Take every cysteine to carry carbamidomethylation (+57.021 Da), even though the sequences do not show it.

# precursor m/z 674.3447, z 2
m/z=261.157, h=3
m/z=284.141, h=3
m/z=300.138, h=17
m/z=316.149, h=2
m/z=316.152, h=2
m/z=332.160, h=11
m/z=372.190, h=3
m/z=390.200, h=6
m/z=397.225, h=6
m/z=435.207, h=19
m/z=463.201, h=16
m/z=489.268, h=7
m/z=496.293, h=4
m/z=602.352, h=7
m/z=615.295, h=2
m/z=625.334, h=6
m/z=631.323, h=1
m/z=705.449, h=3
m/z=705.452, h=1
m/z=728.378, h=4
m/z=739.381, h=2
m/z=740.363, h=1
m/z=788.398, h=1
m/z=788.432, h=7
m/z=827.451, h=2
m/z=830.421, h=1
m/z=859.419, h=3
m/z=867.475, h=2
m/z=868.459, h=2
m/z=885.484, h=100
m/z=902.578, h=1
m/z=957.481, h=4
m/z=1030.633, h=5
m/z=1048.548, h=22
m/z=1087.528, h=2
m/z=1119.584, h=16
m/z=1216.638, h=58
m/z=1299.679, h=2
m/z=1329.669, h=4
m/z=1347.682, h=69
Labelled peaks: 261.16 -> y2; 390.20 -> y3; 489.27 -> y4; 602.35 -> y5; 788.43 -> y6; 885.48 -> y7; 1048.55 -> y8; 1119.58 -> y9; 1216.64 -> y10; 300.14 -> b3; 463.20 -> b4; 859.42 -> b7; 1087.53 -> b9; 372.19 -> y3-H2O; 867.48 -> y7-H2O; 868.46 -> y7-NH3; 435.21 -> a4; 1347.68 -> precursor; 284.14 -> PW internal; 332.16 -> PAY internal; 397.23 -> PWL internal; 496.29 -> PWLV internal; 615.30 -> PAYPW internal; 625.33 -> PWLVE internal; 728.38 -> PAYPWL internal; 739.38 -> PWLVEN internal
Sequence: MPAYPWLVENK
Estimated confidence: confident, 99%
Modifications: none
Chemical formula: C64H94N14O16S
Calculated mass: 1346.6693 Da
Mass error: +4.1 ppm
Residues whose order the peaks leave open: N10-K11

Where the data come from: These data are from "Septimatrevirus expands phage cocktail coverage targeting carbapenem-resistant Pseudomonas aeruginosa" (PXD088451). Cleaved with trypsin. The experiment used timsTOF HT as its mass spectrometer.